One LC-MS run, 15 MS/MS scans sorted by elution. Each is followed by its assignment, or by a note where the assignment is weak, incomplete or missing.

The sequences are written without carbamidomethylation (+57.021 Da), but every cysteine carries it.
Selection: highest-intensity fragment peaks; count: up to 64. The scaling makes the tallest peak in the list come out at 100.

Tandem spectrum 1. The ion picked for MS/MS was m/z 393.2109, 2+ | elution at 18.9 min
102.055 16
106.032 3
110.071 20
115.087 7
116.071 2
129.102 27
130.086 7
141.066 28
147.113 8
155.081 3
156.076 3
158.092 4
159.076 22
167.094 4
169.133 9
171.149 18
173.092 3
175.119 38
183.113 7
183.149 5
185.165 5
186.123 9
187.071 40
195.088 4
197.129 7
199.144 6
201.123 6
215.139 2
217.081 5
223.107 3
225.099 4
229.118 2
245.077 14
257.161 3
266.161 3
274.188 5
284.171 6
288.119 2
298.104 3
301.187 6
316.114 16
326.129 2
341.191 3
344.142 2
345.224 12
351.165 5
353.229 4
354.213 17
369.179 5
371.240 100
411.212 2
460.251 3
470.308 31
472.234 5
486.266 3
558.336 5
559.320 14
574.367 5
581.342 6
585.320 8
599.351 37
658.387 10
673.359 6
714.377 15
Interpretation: ADEVPVR
Match confidence: 99%
Alternative assignments: nothing close
PTMs: none
Elemental formula: C33H56N10O12
Precursor mass error: -0.9 ppm
Matched intensity: 59%
Protein's organism: Bacillus amyloliquefaciens
Observed mass: 784.407 Da
Assignments: imm. E at 102.06 | y1-NH3+ at 158.09 | a2+ at 159.08 | internal VP-CO at 169.13 | y1+ at 175.12 | b2+ at 187.07 | internal VP at 197.13 | internal EV-CO at 201.12 | internal DE-CO at 217.08 | internal EV at 229.12 | internal DE at 245.08 | y2-NH3+ at 257.16 | y2+ at 274.19 | a3+ at 288.12 | b3-H2O+ at 298.10 | b3+ at 316.11 | y3-H2O+ at 353.23 | y3-NH3+ at 354.21 | y3+ at 371.24 | y4+ at 470.31 | y5-H2O+ at 581.34 | y5+ at 599.35 | y6+ at 714.38

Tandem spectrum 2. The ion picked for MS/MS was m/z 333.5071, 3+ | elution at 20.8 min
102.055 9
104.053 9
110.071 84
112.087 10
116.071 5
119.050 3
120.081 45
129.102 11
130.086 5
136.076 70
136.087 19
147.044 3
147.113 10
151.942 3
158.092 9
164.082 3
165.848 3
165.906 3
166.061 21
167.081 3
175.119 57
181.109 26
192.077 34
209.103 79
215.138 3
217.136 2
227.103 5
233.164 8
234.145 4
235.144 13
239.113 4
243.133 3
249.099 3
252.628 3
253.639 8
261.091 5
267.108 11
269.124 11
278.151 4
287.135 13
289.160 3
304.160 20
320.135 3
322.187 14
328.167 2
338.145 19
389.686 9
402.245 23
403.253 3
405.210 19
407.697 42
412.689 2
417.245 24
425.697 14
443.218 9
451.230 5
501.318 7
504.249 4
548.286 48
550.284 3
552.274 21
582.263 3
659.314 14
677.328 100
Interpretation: IAHEMIER
Match confidence: 99%
Alternative assignments: nothing close
PTMs: none
Elemental formula: C42H71N13O13S
Precursor mass error: -2.0 ppm
Matched intensity: 61%
Protein's organism: Bacillus amyloliquefaciens
Observed mass: 997.499 Da
Assignments: imm. E at 102.06 | imm. M at 104.05 | imm. H at 110.07 | imm. R-NH3 at 112.09 | y1-NH3+ at 158.09 | y1+ at 175.12 | internal AH-CO at 181.11 | internal AH at 209.10 | internal IE-CO at 215.14 | internal HE-CO at 239.11 | internal IE at 243.13 | internal HE-H2O at 249.10 | internal EM at 261.09 | internal HE at 267.11 | y2-NH3+ at 287.14 | y2+ at 304.16 | internal AHE-H2O at 320.14 | b3+ at 322.19 | internal AHE at 338.15 | y6++ at 407.70 | y3+ at 417.25 | y7++ at 443.22 | b4+ at 451.23 | y4+ at 548.29 | y5-H2O+ at 659.31 | y5+ at 677.33

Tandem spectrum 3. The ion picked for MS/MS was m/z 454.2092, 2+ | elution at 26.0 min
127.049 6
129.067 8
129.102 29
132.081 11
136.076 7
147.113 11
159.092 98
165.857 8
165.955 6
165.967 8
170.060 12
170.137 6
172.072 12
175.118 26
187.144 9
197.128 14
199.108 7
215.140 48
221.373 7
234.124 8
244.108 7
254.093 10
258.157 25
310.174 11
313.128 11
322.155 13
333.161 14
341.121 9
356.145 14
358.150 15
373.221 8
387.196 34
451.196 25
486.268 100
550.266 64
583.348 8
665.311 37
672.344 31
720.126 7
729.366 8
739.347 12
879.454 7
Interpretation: NGWVEM[+15.9949]R
Match confidence: 98%
Alternative assignments: nothing close
PTMs: oxidation on M6
Elemental formula: C38H58N12O12S
Precursor mass error: +2.3 ppm
Matched intensity: 57%
Protein's organism: Bacillus amyloliquefaciens
Observed mass: 906.404 Da
Assignments: imm. W at 159.09 | b2+ at 172.07 | y1+ at 175.12 | y2-CH4SO+ at 258.16 | y2+ at 322.16 | b3-NH3+ at 341.12 | b3+ at 358.15 | y3-CH4SO+ at 387.20 | y3+ at 451.20 | y4-CH4SO+ at 486.27 | y4+ at 550.27 | y5-CH4SO+ at 672.34 | y6-CH4SO+ at 729.37

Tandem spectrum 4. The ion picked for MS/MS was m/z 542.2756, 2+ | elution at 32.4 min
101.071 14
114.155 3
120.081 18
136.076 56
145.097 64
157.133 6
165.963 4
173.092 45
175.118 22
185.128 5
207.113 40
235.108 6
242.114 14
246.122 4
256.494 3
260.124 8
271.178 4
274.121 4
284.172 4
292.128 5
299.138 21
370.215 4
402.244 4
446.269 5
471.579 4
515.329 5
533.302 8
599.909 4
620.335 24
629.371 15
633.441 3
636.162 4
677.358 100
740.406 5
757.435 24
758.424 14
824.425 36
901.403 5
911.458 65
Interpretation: TASFGSSSALR
Match confidence: 99%
Alternative assignments: nothing close
PTMs: none
Elemental formula: C45H74N14O17
Precursor mass error: +0.9 ppm
Matched intensity: 70%
Observed mass: 1082.537 Da
Assignments: imm. F at 120.08 | a2+ at 145.10 | internal AL-CO at 157.13 | b2+ at 173.09 | y1+ at 175.12 | internal AL at 185.13 | internal SF-CO at 207.11 | internal SF at 235.11 | b3-H2O+ at 242.11 | b3+ at 260.12 | y2-NH3+ at 271.18 | internal SFG at 292.13 | y4+ at 446.27 | y5+ at 533.30 | y6+ at 620.34 | y7+ at 677.36 | y8+ at 824.43 | y9+ at 911.46

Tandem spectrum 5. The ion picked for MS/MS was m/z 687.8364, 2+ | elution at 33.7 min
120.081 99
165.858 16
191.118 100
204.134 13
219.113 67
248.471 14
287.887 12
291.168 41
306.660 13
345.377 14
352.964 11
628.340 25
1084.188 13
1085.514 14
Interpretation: AFADDNITHVSGK
Match confidence: 90%
Alternative assignments: nothing close
PTMs: none
Elemental formula: C59H91N17O21
Precursor mass error: +0.5 ppm
Matched intensity: 80%
Protein's organism: Bacillus amyloliquefaciens
Observed mass: 1373.658 Da
Assignments: imm. F at 120.08 | a2+ at 191.12 | y2+ at 204.13 | b2+ at 219.11 | y3+ at 291.17 | y6+ at 628.34 | y10+ at 1085.51

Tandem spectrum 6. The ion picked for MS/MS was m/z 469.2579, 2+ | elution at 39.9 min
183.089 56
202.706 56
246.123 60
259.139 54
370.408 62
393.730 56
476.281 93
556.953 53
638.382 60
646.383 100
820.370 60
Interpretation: QYGISITR
Match confidence: 90%
Alternative assignments: nothing close
PTMs: none
Elemental formula: C41H68N12O13
Precursor mass error: -1.7 ppm
Matched intensity: 35%
Observed mass: 936.501 Da
Assignments: y2-NH3+ at 259.14 | y4+ at 476.28 | y6+ at 646.38

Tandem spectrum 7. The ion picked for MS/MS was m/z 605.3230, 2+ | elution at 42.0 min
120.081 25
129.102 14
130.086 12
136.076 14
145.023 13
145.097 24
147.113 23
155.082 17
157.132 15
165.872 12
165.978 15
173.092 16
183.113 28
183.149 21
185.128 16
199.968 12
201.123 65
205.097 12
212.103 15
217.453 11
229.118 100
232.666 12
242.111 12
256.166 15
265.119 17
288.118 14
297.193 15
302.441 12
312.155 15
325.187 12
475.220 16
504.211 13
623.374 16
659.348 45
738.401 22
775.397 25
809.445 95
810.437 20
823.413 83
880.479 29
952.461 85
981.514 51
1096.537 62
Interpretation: IDTAADTYIVK
Match confidence: 75%
Alternative assignments: LDTAADTYIVK 25%
Mass alone cannot separate the I and L versions.
Observed mass: 1208.631 Da
Assignments, assuming the first: y1-H2O+ at 129.10 | y1-NH3+ at 130.09 | imm. Y at 136.08 | internal TA-CO at 145.10 | y1+ at 147.11 | internal TA-H2O at 155.08 | internal TA at 173.09 | a2+ at 201.12 | b2+ at 229.12 | internal TY at 265.12 | internal DTA at 288.12 | b3-H2O+ at 312.16 | y5+ at 623.37 | y6+ at 738.40 | y7+ at 809.45 | y8+ at 880.48 | y9+ at 981.51 | y10+ at 1096.54

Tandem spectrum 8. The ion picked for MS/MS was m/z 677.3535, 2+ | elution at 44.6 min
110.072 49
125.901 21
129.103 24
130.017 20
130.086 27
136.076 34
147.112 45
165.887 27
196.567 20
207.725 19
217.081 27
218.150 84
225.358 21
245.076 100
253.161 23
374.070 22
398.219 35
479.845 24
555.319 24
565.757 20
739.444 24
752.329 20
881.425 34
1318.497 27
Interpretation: DELEQHLGTIAK
Match confidence: 90%
Alternative assignments: nothing close
PTMs: none
Elemental formula: C58H96N16O21
Precursor mass error: -0.8 ppm
Matched intensity: 55%
Protein's organism: Bacillus amyloliquefaciens
Observed mass: 1352.692 Da
Assignments: imm. H at 110.07 | y1-H2O+ at 129.10 | y1-NH3+ at 130.09 | y1+ at 147.11 | a2+ at 217.08 | y2+ at 218.15 | b2+ at 245.08 | y10++ at 555.32 | y7+ at 739.44 | b6+ at 752.33

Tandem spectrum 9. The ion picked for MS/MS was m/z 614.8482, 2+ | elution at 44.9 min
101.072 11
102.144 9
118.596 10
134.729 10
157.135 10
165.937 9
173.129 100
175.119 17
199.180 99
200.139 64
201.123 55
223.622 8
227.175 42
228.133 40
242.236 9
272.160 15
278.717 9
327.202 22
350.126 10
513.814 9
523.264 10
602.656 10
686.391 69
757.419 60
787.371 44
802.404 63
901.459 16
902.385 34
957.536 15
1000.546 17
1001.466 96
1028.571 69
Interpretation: TVASLAPETAIR
Match confidence: 90%
Alternative assignments: nothing close
PTMs: none
Elemental formula: C53H93N15O18
Precursor mass error: -0.4 ppm
Matched intensity: 31%
Protein's organism: Bacillus amyloliquefaciens
Observed mass: 1227.682 Da
Assignments: a2+ at 173.13 | y1+ at 175.12 | b2+ at 201.12 | b3+ at 272.16 | y7+ at 757.42 | y9+ at 957.54 | y10+ at 1028.57

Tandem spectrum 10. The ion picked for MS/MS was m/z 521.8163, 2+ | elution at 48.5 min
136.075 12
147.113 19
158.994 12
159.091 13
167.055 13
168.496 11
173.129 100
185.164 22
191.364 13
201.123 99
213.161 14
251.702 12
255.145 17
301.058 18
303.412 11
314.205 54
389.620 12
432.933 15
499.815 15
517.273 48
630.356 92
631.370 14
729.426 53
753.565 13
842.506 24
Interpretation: SILVISGTPR
Match confidence: 90%
Alternative assignments: nothing close
PTMs: none
Elemental formula: C46H83N13O14
Precursor mass error: -0.2 ppm
Matched intensity: 72%
Observed mass: 1041.618 Da
Assignments: a2+ at 173.13 | internal LV-CO at 185.16 | b2+ at 201.12 | internal LV at 213.16 | y2-NH3+ at 255.15 | b3+ at 314.21 | y5+ at 517.27 | y6+ at 630.36 | y7+ at 729.43 | y8+ at 842.51

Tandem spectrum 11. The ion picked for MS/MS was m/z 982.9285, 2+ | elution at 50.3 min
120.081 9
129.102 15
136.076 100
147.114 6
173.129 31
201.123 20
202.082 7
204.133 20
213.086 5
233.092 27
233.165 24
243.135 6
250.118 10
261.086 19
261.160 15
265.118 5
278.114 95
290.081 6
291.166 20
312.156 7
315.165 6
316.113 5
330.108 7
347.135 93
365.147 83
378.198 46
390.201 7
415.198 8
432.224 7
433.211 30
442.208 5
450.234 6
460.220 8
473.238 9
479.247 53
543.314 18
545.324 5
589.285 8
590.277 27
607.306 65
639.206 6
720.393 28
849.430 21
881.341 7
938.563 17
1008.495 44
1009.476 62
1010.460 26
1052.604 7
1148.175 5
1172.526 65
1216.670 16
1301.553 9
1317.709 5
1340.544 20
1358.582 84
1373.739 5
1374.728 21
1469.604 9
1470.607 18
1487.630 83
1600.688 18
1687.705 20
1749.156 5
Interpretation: YNSIEGEYCEIQTSSGK
Match confidence: 99%
Alternative assignments: nothing close
PTMs: only the fixed ones
Elemental formula: C82H125N21O33S
Precursor mass error: -2.3 ppm
Matched intensity: 75%
Observed mass: 1963.842 Da
Assignments: y1-H2O+ at 129.10 | imm. Y at 136.08 | y1+ at 147.11 | internal SI-CO at 173.13 | internal SI at 201.12 | internal NS at 202.08 | y2+ at 204.13 | internal IE at 243.14 | a2+ at 250.12 | b2-NH3+ at 261.09 | b2+ at 278.11 | internal CE at 290.08 | y3+ at 291.17 | internal NSI at 315.17 | internal EGE at 316.11 | b3-H2O+ at 347.14 | b3+ at 365.15 | y4+ at 378.20 | b4-H2O+ at 460.22 | y5+ at 479.25 | y6-H2O+ at 589.29 | y6-NH3+ at 590.28 | y6+ at 607.31 | y7+ at 720.39 | y8+ at 849.43 | y9+ at 1009.48 | y10+ at 1172.53 | y11+ at 1301.55 | b11-H2O+ at 1340.54 | b11+ at 1358.58 | b12-NH3+ at 1469.60 | y13-NH3+ at 1470.61 | y13+ at 1487.63 | y14+ at 1600.69

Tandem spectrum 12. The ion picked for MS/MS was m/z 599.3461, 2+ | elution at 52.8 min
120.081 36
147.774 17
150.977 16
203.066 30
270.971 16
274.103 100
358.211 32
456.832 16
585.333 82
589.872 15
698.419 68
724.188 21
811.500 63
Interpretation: SDAILLGAVGGPK
Match confidence: 99%
Alternative assignments: nothing close
PTMs: none
Elemental formula: C53H92N14O17
Precursor mass error: +1.0 ppm
Matched intensity: 73%
Protein's organism: Bacillus amyloliquefaciens
Observed mass: 1196.678 Da
Assignments: b2+ at 203.07 | b3+ at 274.10 | y4+ at 358.21 | y7+ at 585.33 | y8+ at 698.42 | y9+ at 811.50

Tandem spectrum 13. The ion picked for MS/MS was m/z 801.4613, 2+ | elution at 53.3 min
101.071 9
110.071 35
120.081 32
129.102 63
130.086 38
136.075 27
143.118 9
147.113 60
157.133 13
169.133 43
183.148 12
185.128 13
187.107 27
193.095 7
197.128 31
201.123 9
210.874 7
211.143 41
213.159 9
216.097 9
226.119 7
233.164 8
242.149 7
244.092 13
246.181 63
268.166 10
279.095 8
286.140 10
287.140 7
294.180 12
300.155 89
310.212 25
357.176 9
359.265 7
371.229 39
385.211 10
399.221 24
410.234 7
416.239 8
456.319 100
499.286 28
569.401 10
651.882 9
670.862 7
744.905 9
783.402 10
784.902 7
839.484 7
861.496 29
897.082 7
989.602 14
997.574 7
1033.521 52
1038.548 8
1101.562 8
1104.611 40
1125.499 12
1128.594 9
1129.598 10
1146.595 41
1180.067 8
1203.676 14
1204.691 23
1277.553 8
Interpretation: IADVVDKYEIPLVK
Match confidence: 99%
Alternative assignments: nothing close
PTMs: none
Elemental formula: C75H124N16O22
Precursor mass error: +0.3 ppm
Matched intensity: 66%
Observed mass: 1600.908 Da
Assignments: y1-H2O+ at 129.10 | y1-NH3+ at 130.09 | imm. Y at 136.08 | y1+ at 147.11 | a2+ at 157.13 | internal IP-CO at 183.15 | b2+ at 185.13 | internal IP at 211.14 | internal LV at 213.16 | y2+ at 246.18 | internal ADV at 286.14 | b3+ at 300.16 | internal PLV at 310.21 | y3+ at 359.27 | a4+ at 371.23 | internal ADVV at 385.21 | b4+ at 399.22 | y4+ at 456.32 | y5+ at 569.40 | y11++ at 651.88 | y13++ at 744.91 | y7+ at 861.50 | y8+ at 989.60 | b9+ at 1033.52 | y9+ at 1104.61 | b10-H2O+ at 1128.59 | b10-NH3+ at 1129.60 | b10+ at 1146.60 | y10+ at 1203.68

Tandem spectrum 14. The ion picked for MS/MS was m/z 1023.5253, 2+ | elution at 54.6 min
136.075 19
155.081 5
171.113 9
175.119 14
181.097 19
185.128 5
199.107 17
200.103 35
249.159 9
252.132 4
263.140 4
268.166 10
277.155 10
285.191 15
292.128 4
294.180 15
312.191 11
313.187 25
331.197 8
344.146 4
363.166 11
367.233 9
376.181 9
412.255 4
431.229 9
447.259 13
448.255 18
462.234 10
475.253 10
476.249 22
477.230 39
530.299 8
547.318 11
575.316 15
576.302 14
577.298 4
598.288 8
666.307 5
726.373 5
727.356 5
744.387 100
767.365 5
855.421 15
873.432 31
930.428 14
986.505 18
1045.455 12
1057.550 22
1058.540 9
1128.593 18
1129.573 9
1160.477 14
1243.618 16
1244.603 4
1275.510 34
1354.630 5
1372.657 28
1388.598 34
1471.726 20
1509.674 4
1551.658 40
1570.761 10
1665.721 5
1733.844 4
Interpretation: GAALYVVEDAAIEPAVTNDK
Match confidence: 99%
Alternative assignments: nothing close
PTMs: none
Elemental formula: C90H144N22O32
Precursor mass error: +2.1 ppm
Matched intensity: 59%
Protein's organism: Bacillus amyloliquefaciens
Observed mass: 2045.036 Da
Assignments: imm. Y at 136.08 | internal AV at 171.11 | internal AL at 185.13 | b3+ at 200.10 | internal LY-CO at 249.16 | internal YV at 263.14 | internal PAV at 268.17 | internal LY at 277.16 | a4+ at 285.19 | b4+ at 313.19 | internal VED at 344.15 | y3+ at 376.18 | internal ALYV at 447.26 | a5+ at 448.26 | b5+ at 476.25 | y4+ at 477.23 | b6+ at 575.32 | y5+ at 576.30 | y7-H2O+ at 726.37 | y7-NH3+ at 727.36 | y7+ at 744.39 | y8-H2O+ at 855.42 | y8+ at 873.43 | y9+ at 986.51 | y10+ at 1057.55 | y11+ at 1128.59 | y12+ at 1243.62 | y13-H2O+ at 1354.63 | y13+ at 1372.66 | y14+ at 1471.73 | y16+ at 1733.84

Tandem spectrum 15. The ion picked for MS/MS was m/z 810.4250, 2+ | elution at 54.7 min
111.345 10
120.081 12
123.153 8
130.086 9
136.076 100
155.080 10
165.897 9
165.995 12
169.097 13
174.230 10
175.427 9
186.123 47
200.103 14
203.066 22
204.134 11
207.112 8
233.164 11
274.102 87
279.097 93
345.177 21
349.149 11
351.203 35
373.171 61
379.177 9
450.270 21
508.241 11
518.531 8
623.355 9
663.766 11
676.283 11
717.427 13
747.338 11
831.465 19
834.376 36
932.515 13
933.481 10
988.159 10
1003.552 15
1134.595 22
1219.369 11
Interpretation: SDAVIMATGGPGIVFGK
Match confidence: 99%
Alternative assignments: nothing close
PTMs: none
Elemental formula: C72H118N18O22S
Precursor mass error: -2.1 ppm
Matched intensity: 47%
Observed mass: 1618.835 Da
Assignments: imm. F at 120.08 | y1-NH3+ at 130.09 | y2-H2O+ at 186.12 | b2+ at 203.07 | y2+ at 204.13 | b3+ at 274.10 | a4+ at 345.18 | y3+ at 351.20 | b4+ at 373.17 | y4+ at 450.27 | y7+ at 717.43 | y9+ at 831.47 | y10+ at 932.52 | y11+ at 1003.55 | y12+ at 1134.60

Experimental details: The sample material stems from Bacillus amyloliquefaciens. Shotgun proteomic profiling of the secreted proteins of the biocontrol strain Bacillus amyloliquefaciens Ba168 to identify antimicrobial proteins active against apple blue mold (Penicillium expansum). A single culture supernatant protein sample was analysed; no comparative groups. Culture supernatant proteins precipitated with ammonium sulfate, FASP digestion with trypsin, C18 desalting; nanoLC-MS/MS on C18 (60 min gradient) with Q Exactive, positive mode, data-dependent top10 HCD. The sample: strain: Ba168 (CGMCC 6462); material: culture supernatant proteins; medium: inorganic nitrogen medium (glucose, ammonium sulfate); time: 72 h; extract: ammonium sulfate precipitate, tryptic digest. Protein cleavage by trypsin. Data were collected on Q Exactive.